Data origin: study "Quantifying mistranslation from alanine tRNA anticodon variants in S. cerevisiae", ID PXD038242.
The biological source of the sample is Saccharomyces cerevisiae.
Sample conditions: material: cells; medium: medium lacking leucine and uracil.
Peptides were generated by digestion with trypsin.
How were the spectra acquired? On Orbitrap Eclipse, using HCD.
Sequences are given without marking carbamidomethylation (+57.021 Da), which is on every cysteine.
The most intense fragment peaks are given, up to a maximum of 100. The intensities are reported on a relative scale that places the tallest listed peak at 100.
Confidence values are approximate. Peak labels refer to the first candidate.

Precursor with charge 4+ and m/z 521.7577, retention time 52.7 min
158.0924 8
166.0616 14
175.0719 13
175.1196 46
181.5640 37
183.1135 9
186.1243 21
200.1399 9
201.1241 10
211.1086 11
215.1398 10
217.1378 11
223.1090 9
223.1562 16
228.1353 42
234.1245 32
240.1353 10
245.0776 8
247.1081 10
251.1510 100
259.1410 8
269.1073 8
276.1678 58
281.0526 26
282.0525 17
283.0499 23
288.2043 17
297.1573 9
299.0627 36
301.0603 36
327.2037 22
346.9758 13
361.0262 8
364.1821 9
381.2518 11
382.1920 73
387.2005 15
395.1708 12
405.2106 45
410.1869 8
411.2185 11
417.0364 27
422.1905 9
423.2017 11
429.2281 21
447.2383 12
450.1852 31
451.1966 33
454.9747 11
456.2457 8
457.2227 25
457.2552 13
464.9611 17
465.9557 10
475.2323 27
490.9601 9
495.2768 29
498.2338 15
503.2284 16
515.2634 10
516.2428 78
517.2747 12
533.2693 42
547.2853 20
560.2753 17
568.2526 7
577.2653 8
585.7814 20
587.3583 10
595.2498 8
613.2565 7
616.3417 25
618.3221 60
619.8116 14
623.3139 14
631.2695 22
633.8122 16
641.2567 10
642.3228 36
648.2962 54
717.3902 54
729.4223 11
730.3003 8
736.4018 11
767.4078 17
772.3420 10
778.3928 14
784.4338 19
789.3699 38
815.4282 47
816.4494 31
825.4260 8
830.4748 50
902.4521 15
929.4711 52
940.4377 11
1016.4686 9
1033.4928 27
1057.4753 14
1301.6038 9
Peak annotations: [(175.12, "y_1+ +R"), (276.17, "y_2+ +T"), (405.21, "y_3+ +E"), (533.27, "y_4+ +Q"), (648.30, "y_5+ +D"), (498.23, "y_12+++"), (251.15, "b_2+ +LH"), (382.19, "b_3+ +M"), (495.28, "b_4+ +L"), (778.39, "b_7+ +PAD"), (560.28, "b_10++ +HFG"), (633.81, "b_11++ +F"), (158.09, "y_1-NH3+"), (259.14, "y_2-NH3+"), (387.20, "y_3-H2O+"), (515.26, "y_4-H2O+"), (516.24, "y_4-NH3+"), (631.27, "y_5-NH3+"), (364.18, "b_3-H2O+"), (223.16, "a_2+"), (568.25, "PADHF internal")]
Proposed peptide: LHMLPADHFGFK[Acetyl]DQETR, very high, 99%
PTMs: acetylation on K12 | Molecular formula: C93H138N26O27S | Theoretical neutral mass: 2082.9945 Da | Bond coverage: 12 of 16 | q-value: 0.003 | From protein: Lysine--tRNA ligase, cytoplasmic (KRS1, P15180) | Organism: Saccharomyces cerevisiae | Observed mass: 2083.002 Da | Peptide ends: one end was not made by the enzyme | Stretches of unproven order: L1-H2, A6-D7, H8-G10